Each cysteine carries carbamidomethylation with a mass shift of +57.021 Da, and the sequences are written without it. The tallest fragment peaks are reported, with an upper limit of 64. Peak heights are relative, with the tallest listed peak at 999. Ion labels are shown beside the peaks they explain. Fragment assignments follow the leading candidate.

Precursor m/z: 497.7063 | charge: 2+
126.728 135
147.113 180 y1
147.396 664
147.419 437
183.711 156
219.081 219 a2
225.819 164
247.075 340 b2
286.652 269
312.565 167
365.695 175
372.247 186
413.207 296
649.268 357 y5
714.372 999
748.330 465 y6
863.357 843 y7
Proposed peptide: MDVDEEEK, probability 98%
PTMs: none
Formula: C39H63N9O19S
Precursor error: +2.0 ppm
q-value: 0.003
Source protein: 26S proteasome non-ATPase regulatory subunit 1 (LOC118267453, A0A2H1W0Q6)
Residues: 866-873
Protein's organism: Spodoptera frugiperda
Stretches of unproven order: D4-E7

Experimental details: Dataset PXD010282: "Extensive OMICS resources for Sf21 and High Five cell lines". The study's record names Spodoptera frugiperda and Trichoplusia ni. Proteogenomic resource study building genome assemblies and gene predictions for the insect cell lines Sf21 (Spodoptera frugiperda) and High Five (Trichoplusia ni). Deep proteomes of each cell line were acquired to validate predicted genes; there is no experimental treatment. Sample conditions: strain: High Five; material: cells; extract: tryptic peptides, high pH reversed-phase prefractionated; method: MaxQuant Andromeda peak list, HCD FTMS. The peptides come from proteins digested with trypsin. Where isotope peaks gave a fragment's charge, it was converted to its singly charged m/z.